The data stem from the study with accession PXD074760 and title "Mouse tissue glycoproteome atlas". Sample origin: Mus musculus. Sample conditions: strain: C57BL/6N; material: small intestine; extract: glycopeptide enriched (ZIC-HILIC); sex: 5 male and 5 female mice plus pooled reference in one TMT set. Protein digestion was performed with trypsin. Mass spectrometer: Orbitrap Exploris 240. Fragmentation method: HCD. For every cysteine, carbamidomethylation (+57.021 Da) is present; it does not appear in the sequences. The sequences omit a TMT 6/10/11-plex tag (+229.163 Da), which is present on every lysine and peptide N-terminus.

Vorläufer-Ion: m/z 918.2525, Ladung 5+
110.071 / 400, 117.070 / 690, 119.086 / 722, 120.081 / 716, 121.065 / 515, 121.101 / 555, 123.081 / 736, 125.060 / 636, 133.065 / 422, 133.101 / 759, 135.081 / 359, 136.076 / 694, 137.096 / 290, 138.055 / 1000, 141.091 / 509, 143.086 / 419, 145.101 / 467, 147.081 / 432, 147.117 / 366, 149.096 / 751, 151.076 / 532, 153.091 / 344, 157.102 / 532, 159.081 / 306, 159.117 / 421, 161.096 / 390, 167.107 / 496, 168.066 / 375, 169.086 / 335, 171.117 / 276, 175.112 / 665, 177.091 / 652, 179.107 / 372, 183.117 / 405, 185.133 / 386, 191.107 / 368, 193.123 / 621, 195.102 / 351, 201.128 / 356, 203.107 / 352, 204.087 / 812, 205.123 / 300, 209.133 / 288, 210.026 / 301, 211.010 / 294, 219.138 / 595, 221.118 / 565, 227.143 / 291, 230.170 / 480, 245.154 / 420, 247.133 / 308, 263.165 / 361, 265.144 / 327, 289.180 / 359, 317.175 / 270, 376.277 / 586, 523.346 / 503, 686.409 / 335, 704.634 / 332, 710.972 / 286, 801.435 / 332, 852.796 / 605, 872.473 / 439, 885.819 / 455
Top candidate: DQGSRHDSEQDNSDNNTIFVQGLGENVTIESVADYFK (0.60)
Observed mass: 4586.226 Da
Interpreted peaks: immonium F (120.08), immonium Y (136.08), y_1+ (376.28), y_2+ (523.35), intact tag (230.17), y_5+ (872.47), immonium H (110.07), y_3+ (686.41), y_4+ (801.44)